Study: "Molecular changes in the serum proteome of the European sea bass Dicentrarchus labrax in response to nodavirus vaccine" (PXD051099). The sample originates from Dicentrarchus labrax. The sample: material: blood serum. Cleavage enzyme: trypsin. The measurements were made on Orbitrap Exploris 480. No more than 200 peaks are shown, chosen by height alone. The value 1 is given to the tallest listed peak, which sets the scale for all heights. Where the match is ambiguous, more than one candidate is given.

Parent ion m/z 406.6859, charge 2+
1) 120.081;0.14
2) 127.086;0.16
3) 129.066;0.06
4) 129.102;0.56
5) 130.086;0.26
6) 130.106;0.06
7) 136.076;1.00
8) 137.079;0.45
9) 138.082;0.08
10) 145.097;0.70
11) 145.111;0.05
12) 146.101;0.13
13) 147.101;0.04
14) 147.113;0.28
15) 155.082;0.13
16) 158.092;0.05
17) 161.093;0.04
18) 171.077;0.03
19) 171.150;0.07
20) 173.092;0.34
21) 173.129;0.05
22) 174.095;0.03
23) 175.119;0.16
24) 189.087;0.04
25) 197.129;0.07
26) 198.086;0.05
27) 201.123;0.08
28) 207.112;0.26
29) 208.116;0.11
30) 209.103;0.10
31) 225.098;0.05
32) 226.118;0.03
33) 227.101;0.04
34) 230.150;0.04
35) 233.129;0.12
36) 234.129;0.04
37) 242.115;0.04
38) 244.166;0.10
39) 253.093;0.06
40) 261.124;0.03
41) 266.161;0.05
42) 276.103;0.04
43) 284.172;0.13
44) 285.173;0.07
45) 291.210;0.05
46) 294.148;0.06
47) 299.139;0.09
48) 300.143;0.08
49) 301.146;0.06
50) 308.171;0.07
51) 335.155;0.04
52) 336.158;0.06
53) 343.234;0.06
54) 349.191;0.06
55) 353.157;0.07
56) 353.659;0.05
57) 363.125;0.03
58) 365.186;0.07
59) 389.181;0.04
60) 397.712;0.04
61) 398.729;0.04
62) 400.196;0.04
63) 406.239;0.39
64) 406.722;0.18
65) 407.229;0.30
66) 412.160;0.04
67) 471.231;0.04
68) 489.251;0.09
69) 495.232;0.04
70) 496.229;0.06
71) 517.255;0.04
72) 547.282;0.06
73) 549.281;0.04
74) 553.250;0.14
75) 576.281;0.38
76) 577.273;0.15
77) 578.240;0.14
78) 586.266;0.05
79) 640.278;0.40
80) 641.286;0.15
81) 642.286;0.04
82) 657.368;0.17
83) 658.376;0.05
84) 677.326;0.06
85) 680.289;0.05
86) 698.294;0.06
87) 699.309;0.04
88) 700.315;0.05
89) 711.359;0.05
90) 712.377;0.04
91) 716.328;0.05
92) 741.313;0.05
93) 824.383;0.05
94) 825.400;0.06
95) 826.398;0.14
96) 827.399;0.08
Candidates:
1. ATSGMAM[Oxidation]K (fairly confident, 90%)
2. ATSGM[Oxidation]AMK (doubtful, 5%)
These differ only in where the modification sits.
Calculated mass: 811.3568 Da
Intensity explained: 37%
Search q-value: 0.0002
Taxon: Dicentrarchus labrax
Precursor neutral mass: 811.357 Da
Identified fragments under the best match: 129.102 y1-H2O, 130.086 y1-NH3, 130.106 y1-H2O isotope, 145.097 a2, 146.101 a2 isotope, 147.113 y1, 155.082 b2-H2O, 173.092 b2, 174.095 b2 isotope, 230.150 y2-CH4SO, 242.115 b3-H2O, 276.103 internal SGM, 294.148 y2, 299.139 b4-H2O, 365.186 y3, 489.251 y5-CH4SO, 496.229 y4, 553.250 y5, 576.281 y6-CH4SO, 640.278 y6, 641.286 y6 isotope, 642.286 y6 2nd isotope, 677.326 y7-CH4SO